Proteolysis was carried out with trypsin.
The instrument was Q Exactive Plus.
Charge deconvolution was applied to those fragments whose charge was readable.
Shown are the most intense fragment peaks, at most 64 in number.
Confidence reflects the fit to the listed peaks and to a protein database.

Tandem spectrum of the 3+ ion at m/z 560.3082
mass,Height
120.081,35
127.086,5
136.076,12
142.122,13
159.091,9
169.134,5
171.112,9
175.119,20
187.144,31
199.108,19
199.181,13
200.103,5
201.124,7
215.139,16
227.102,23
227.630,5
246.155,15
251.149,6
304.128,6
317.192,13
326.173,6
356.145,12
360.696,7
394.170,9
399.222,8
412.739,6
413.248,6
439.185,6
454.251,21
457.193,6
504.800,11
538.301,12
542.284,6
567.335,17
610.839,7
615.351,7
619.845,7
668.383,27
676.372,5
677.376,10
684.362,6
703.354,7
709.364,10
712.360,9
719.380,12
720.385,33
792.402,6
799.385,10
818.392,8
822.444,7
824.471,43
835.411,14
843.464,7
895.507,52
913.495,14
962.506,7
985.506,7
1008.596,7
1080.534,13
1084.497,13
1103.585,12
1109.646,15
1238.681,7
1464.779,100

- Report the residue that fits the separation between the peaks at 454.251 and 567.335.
  Subtraction gives 113.084, which matches the residue mass of leucine or isoleucine (L/I) (113.084).

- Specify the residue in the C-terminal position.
  Residue: arginine (R).

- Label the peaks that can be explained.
  175.119,y1 +R
246.155,y2 +A
317.192,y3 +A
454.251,y4 +H
227.630,y4++
567.335,y5 +L
668.383,y6 +T
824.471,y8 +GV
412.739,y8++
895.507,y9 +A
1008.596,y10 +L
504.800,y10++
1109.646,y11 +T
1238.681,y12 +E
619.845,y12++
684.362,y13++ +E
1464.779,y14 +P
215.139,b2 +LT
610.839,y12-H2O++
187.144,a2
171.112,internal-TP-CO
199.108,internal-TP
201.124,internal-VT
227.102,internal-PE
251.149,internal-LH
356.145,internal-PEE
457.193,internal-TPEE

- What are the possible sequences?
  LTPEETLAGVTLHAAR [99%]

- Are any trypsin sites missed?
  Zero.

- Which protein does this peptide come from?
  Imidazolonepropionase (hutI, Q9HU91), residues 335 to 350.

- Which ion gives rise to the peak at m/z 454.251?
  m/z 454.251 is y4: the last 4 residues (HAAR), charge 1+.

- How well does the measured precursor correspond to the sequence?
  Theoretical m/z 560.3089; mass error -1.3 ppm.